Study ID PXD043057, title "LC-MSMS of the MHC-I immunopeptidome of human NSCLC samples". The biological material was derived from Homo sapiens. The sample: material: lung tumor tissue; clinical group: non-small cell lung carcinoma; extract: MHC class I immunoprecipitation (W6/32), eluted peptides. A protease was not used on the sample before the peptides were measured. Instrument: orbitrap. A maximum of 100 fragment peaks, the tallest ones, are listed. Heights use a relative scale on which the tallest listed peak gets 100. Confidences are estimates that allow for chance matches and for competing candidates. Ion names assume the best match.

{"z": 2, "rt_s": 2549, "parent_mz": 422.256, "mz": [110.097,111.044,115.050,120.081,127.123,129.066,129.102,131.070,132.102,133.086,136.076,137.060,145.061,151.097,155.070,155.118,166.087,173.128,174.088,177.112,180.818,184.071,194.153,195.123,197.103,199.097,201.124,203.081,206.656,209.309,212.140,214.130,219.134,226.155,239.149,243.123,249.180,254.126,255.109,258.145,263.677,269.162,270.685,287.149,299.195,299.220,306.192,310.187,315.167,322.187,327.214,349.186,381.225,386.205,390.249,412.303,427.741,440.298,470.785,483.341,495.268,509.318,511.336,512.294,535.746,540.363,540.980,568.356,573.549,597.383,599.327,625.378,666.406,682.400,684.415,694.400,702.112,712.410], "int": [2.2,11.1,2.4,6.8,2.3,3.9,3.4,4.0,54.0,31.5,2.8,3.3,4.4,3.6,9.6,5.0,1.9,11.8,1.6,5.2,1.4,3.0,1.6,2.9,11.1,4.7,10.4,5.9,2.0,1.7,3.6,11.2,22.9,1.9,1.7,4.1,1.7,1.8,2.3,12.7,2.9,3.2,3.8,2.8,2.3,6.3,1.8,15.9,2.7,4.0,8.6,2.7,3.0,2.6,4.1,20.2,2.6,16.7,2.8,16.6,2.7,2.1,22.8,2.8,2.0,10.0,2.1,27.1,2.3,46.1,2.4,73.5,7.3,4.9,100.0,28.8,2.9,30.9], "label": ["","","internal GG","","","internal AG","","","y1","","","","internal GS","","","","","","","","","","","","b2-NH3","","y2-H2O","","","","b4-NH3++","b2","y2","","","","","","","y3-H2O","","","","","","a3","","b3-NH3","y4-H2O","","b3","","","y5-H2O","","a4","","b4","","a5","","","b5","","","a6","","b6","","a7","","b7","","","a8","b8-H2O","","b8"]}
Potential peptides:
  GRLIAGGSL (prob. 99%)
Mods: none
Matched intensity: 73%
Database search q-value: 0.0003
Source protein: Transcription factor Maf (MAF, O75444)
Species: Homo sapiens
Precursor neutral mass: 842.497 Da